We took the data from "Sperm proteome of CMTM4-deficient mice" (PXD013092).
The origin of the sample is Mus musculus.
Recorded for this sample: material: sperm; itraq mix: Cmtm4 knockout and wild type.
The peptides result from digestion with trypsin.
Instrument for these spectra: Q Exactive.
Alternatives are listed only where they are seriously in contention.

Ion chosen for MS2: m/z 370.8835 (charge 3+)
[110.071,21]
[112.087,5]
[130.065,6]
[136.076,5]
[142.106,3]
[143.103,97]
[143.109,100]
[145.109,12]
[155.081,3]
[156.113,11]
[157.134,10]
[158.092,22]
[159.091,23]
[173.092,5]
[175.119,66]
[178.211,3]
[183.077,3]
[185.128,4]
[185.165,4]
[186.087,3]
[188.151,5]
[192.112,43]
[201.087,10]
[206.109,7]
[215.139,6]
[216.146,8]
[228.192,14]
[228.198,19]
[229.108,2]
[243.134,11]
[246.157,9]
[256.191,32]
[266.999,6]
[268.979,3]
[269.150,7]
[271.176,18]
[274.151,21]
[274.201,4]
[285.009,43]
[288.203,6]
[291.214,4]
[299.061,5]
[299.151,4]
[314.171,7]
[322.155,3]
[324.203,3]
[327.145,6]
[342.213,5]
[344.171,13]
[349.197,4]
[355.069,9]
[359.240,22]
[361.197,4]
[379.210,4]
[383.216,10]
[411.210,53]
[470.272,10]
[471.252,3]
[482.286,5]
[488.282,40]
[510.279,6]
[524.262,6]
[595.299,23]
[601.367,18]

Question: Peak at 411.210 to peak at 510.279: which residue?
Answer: The residue mass of valine (V) is 99.068, which matches the gap of 99.069.

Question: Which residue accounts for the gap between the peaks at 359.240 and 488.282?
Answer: Here the gap is 129.042, a match for glutamate (E) with its residue mass of 129.043.

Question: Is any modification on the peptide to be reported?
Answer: Yes, it bears an iTRAQ 4-plex tag on the N-terminus.

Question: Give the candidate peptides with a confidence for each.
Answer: (itraq4)-EHVIEALR, almost certain, 99%

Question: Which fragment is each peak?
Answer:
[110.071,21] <imm H>
[112.087,5] <imm R-NH3>
[130.065,6] <?>
[136.076,5] <?>
[142.106,3] <?>
[143.103,97] <?>
[143.109,100] <?>
[145.109,12] <whole tag>
[155.081,3] <?>
[156.113,11] <?>
[157.134,10] <?>
[158.092,22] <y1-NH3+>
[159.091,23] <?>
[173.092,5] <?>
[175.119,66] <y1+>
[178.211,3] <?>
[183.077,3] <?>
[185.128,4] <?>
[185.165,4] <?>
[186.087,3] <?>
[188.151,5] <?>
[192.112,43] <?>
[201.087,10] <?>
[206.109,7] <b2++>
[215.139,6] <?>
[216.146,8] <?>
[228.192,14] <?>
[228.198,19] <?>
[229.108,2] <?>
[243.134,11] <?>
[246.157,9] <a1+>
[256.191,32] <?>
[266.999,6] <?>
[268.979,3] <?>
[269.150,7] <?>
[271.176,18] <y2-NH3+>
[274.151,21] <b1+>
[274.201,4] <?>
[285.009,43] <?>
[288.203,6] <y2+>
[291.214,4] <?>
[299.061,5] <?>
[299.151,4] <?>
[314.171,7] <internal IEA>
[322.155,3] <?>
[324.203,3] <?>
[327.145,6] <?>
[342.213,5] <y3-NH3+>
[344.171,13] <?>
[349.197,4] <?>
[355.069,9] <?>
[359.240,22] <y3+>
[361.197,4] <?>
[379.210,4] <?>
[383.216,10] <a2+>
[411.210,53] <b2+>
[470.272,10] <y4-H2O+>
[471.252,3] <y4-NH3+>
[482.286,5] <a3+>
[488.282,40] <y4+>
[510.279,6] <b3+>
[524.262,6] <?>
[595.299,23] <?>
[601.367,18] <y5+>

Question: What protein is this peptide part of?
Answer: Large ribosomal subunit protein uL16-like (Rpl10l, P86048), residues 146 to 153 (not unique: other genes encoding it, 2).

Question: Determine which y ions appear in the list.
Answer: y1, y2, y3, y4 and y5.

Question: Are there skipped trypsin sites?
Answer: It has none.

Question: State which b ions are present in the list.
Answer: b1, b2 and b3.